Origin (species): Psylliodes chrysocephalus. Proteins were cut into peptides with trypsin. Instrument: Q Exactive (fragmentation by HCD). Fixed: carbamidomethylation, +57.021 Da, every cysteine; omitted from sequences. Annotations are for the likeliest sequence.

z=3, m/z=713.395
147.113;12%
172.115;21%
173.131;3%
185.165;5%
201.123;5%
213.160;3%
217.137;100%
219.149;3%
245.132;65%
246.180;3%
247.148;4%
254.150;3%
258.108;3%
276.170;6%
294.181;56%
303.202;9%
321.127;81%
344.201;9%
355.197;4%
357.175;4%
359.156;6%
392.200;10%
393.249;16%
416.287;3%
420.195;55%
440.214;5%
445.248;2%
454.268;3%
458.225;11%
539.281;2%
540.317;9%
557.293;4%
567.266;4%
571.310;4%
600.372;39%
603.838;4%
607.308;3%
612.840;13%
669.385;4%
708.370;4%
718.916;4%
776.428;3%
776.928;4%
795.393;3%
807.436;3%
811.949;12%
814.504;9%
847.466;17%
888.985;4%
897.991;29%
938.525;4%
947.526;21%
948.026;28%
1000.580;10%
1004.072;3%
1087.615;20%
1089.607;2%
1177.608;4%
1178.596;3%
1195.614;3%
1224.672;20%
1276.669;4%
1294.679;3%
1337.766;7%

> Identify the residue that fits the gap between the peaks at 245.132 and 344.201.
The spacing of 99.069 matches valine (V), whose residue mass is 99.068.

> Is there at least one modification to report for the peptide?
No, none to report.

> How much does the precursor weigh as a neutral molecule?
In daltons, 2137.163, from (m/z − 1.00728) × 3.

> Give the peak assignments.
147.113: y1, 246.180: y2, 303.202: y3, 416.287: y4, 600.372: y6, 814.504: y8, 1000.580: y9, 1087.615: y10, 1224.672: y11, 612.840: y11++, 1337.766: y12, 669.385: y12++, 718.916: y13++, 776.428: y14++, 811.949: y15++, 847.466: y16++, 897.991: y17++, 947.526: y18++, 1004.072: y19++, 245.132: b2, 344.201: b3, 445.248: b4, 603.838: y11-H2O++, 888.985: y17-H2O++, 938.525: y18-H2O++, 217.137: a2, 185.165: int. LV-CO, 201.123: int. VT, 213.160: int. LV, 258.108: int. AAD, 355.197: int. PSLG, 357.175: int. AADV, 359.156: int. TAAD, 454.268: int. PSLGV, 776.928: y14++ M+1, 948.026: y18++ M+1

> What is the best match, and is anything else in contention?
MLVTAADVIHSWTIPSLGVK
ID confidence: 99%
Close rivals: -

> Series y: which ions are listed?
y1, y2, y3, y4, y6, y8, y9, y10, y11, y12, y13, y14, y15, y16, y17, y18 and y19.